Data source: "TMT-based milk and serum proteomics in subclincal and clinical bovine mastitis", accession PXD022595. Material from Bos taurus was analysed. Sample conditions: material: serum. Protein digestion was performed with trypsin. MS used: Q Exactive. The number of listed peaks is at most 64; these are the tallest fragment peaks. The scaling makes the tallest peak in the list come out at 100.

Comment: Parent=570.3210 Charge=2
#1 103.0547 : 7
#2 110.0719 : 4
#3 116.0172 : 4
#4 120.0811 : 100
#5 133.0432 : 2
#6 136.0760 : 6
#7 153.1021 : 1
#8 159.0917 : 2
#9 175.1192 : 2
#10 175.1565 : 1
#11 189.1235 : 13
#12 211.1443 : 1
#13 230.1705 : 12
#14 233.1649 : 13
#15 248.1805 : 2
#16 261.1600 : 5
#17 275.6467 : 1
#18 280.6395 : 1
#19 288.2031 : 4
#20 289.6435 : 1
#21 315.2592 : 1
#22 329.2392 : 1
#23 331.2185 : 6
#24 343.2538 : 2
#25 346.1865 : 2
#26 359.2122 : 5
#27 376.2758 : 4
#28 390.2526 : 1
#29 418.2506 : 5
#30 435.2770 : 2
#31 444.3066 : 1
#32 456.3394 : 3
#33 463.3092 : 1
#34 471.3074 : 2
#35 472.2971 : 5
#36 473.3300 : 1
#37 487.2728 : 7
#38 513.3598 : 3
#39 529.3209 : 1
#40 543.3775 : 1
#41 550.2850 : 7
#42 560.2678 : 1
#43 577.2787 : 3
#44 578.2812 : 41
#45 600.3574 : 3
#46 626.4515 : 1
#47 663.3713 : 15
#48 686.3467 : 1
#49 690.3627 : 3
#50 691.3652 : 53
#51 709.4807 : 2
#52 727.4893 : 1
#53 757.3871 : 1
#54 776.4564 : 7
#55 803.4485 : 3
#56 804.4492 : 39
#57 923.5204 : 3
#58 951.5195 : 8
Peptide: (+229.16)-TSC(+57.02)LLFLG
How sure: 98%
Mods: a TMT 6/10/11-plex tag on the N-terminus and carbamidomethylation on C3; Molecular formula: C49[13C]4H87N10[15N]O14S; Theoretical neutral mass: 1138.6259 Da; Mass error: +1.3 ppm; Bond coverage: 6 of 7; Source protein: Serpin family D member 1 (SERPIND1, F6R4P6); Location: 551-558; Protein's organism: Bos taurus; Neutral mass: 1138.627 Da
Annotation:
#1 103.0547 : 7 [none]
#2 110.0719 : 4 [none]
#3 116.0172 : 4 [none]
#4 120.0811 : 100 [immonium F]
#5 133.0432 : 2 [immonium C(cam)]
#6 136.0760 : 6 [none]
#7 153.1021 : 1 [none]
#8 159.0917 : 2 [none]
#9 175.1192 : 2 [none]
#10 175.1565 : 1 [none]
#11 189.1235 : 13 [y(2)]
#12 211.1443 : 1 [none]
#13 230.1705 : 12 [intact tag]
#14 233.1649 : 13 [int LF-CO]
#15 248.1805 : 2 [none]
#16 261.1600 : 5 [int LF]
#17 275.6467 : 1 [none]
#18 280.6395 : 1 [none]
#19 288.2031 : 4 [none]
#20 289.6435 : 1 [none]
#21 315.2592 : 1 [none]
#22 329.2392 : 1 [none]
#23 331.2185 : 6 [b(1)]
#24 343.2538 : 2 [none]
#25 346.1865 : 2 [none]
#26 359.2122 : 5 [none]
#27 376.2758 : 4 [none]
#28 390.2526 : 1 [a(2)]
#29 418.2506 : 5 [b(2)]
#30 435.2770 : 2 [none]
#31 444.3066 : 1 [none]
#32 456.3394 : 3 [none]
#33 463.3092 : 1 [none]
#34 471.3074 : 2 [none]
#35 472.2971 : 5 [none]
#36 473.3300 : 1 [none]
#37 487.2728 : 7 [none]
#38 513.3598 : 3 [none]
#39 529.3209 : 1 [none]
#40 543.3775 : 1 [none]
#41 550.2850 : 7 [a(3)]
#42 560.2678 : 1 [b(3)-H2O]
#43 577.2787 : 3 [none]
#44 578.2812 : 41 [b(3)]
#45 600.3574 : 3 [none]
#46 626.4515 : 1 [none]
#47 663.3713 : 15 [a(4)]
#48 686.3467 : 1 [none]
#49 690.3627 : 3 [none]
#50 691.3652 : 53 [b(4)]
#51 709.4807 : 2 [none]
#52 727.4893 : 1 [none]
#53 757.3871 : 1 [none]
#54 776.4564 : 7 [a(5)]
#55 803.4485 : 3 [none]
#56 804.4492 : 39 [b(5)]
#57 923.5204 : 3 [a(6)]
#58 951.5195 : 8 [b(6)]